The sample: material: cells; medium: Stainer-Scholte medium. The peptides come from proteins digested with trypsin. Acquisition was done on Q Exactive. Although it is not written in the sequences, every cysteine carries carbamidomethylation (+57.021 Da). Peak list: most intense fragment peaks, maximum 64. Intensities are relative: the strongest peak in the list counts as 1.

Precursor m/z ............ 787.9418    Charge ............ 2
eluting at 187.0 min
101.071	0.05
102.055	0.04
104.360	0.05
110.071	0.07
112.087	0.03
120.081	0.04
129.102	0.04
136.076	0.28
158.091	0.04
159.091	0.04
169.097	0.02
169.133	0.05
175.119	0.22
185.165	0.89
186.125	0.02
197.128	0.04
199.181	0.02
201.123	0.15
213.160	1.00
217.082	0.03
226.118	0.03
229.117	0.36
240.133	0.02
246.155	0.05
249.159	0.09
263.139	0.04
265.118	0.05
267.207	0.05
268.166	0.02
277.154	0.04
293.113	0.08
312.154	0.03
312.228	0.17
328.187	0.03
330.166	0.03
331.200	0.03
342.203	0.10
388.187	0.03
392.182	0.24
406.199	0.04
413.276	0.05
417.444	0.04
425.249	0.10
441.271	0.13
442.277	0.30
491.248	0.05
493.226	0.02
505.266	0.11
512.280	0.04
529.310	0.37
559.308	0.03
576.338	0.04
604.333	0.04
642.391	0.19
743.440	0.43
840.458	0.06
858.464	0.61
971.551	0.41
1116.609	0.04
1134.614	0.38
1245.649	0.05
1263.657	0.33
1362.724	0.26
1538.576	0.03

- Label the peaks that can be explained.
  E immonium (102.055), R-NH3 immonium (112.087), Y immonium (136.076), y(1)-NH3 (158.091), internal PV-CO (169.133), y(1) (175.119), a(2) (185.165), internal PV (197.128), internal LS (201.123), b(2) (213.160), internal DT (217.082), internal VE (229.117), y(2) (246.155), internal YL-CO (249.159), internal EY-CO (265.118), internal PVA (268.166), internal YL (277.154), internal EY (293.113), internal LDT-H2O (312.154), b(3) (312.228), internal LDT (330.166), internal IVE (342.203), internal EYL-H2O (388.187), internal VEY (392.182), internal EYL (406.199), a(4) (413.276), y(4)-NH3 (425.249), b(4) (441.271), y(4) (442.277), internal YLDT (493.226), internal IVEY (505.266), y(5)-NH3 (512.280), y(5) (529.310), a(5) (576.338), b(5) (604.333), y(6) (642.391), y(7) (743.440), y(8)-H2O (840.458), y(8) (858.464), y(9) (971.551), y(10)-H2O (1116.609), y(10) (1134.614), y(11)-H2O (1245.649), y(11) (1263.657), y(12) (1362.724)

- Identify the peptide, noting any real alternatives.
  VIVEYLDTLSPVAR
Conf.: near certain, 99%

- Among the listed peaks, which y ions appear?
  y1, y2, y4, y5, y6, y7, y8, y9, y10, y11 and y12.

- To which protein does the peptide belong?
  Glutathione S-transferase (L490_1744, A0ABR4RDK6), residues 97 to 110.

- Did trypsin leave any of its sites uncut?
  No, none.

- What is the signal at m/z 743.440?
  The signal at m/z 743.440 corresponds to y(7), namely the last 7 residues (TLSPVAR), charge 1+.